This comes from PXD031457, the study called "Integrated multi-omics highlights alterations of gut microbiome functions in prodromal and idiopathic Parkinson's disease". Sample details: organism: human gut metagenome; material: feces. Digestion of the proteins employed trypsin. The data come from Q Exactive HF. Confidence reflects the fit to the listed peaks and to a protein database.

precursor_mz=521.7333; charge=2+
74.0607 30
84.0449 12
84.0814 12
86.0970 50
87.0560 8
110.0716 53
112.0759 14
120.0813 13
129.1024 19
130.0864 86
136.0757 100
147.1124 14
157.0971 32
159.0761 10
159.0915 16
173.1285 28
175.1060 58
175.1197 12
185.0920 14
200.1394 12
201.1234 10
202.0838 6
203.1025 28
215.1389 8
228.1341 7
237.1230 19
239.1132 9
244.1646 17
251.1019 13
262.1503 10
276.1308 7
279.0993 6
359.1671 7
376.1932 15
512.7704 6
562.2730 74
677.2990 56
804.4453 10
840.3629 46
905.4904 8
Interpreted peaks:
- 175.1197: y1+
- 262.1503: y2+
- 376.1932: y3+
- 562.2730: y4+
- 677.2990: y5+
- 840.3629: y6+
- 203.1025: b2+
- 359.1671: y3-NH3+
- 185.0920: b2-H2O+
- 74.0607: a1+
- 175.1060: a2+
- 202.0838: NS internal
- 251.1019: YD-CO internal
- 279.0993: YD internal
- 87.0560: imm N
- 136.0757: imm Y
- 159.0915: imm W
Shortlist:
- TTYDWNSR (almost certain)
Mods: none; Mass error: +0.5 ppm; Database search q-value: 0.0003; Precursor neutral mass: 1041.452 Da